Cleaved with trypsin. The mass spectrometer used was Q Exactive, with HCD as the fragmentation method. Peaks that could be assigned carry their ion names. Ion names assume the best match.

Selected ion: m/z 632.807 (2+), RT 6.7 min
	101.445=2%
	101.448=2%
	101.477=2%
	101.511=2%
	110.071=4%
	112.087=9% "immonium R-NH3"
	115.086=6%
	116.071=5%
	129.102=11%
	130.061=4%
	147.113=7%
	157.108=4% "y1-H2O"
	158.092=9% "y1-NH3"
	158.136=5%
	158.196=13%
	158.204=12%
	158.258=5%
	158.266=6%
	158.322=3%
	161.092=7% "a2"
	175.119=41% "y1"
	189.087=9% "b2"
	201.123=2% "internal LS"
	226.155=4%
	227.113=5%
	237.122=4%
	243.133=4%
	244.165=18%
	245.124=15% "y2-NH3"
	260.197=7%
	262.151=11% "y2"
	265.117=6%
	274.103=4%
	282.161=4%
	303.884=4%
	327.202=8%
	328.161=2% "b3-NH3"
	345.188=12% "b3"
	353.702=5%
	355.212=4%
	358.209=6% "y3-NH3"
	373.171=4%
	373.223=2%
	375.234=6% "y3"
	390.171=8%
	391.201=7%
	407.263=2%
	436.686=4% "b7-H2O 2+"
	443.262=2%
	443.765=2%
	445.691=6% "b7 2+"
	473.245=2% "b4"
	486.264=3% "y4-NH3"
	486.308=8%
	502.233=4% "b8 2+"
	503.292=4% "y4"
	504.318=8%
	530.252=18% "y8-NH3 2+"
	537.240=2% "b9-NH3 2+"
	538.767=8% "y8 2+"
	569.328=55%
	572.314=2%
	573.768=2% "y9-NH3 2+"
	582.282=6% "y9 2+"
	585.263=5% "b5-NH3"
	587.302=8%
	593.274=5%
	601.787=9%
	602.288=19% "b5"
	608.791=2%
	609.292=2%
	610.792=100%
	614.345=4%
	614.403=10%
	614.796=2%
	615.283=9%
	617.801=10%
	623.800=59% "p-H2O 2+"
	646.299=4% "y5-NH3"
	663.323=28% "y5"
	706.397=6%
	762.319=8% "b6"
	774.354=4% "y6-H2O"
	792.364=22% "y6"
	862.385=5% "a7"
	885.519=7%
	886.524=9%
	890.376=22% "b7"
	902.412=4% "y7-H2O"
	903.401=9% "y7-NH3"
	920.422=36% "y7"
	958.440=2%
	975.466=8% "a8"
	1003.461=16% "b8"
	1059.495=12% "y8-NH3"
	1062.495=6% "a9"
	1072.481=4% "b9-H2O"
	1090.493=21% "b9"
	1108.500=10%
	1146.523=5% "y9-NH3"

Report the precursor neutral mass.
First m/z − 1.00728, then × 2: 1263.599 Da.

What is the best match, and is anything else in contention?
* TSRQEC(+57.02)QLSR, probability 99%

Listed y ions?
y1, y2, y3, y4, y5, y6, y7, y8 and y9.

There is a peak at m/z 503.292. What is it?
m/z 503.292 = y4; the last 4 residues (QLSR), charge 1+.

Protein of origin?
KN motif and ankyrin repeat domain-containing protein 2 (KANK2, Q63ZY3), residues 557 to 566.

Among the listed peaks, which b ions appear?
b2, b3, b4, b5, b6, b7, b8 and b9.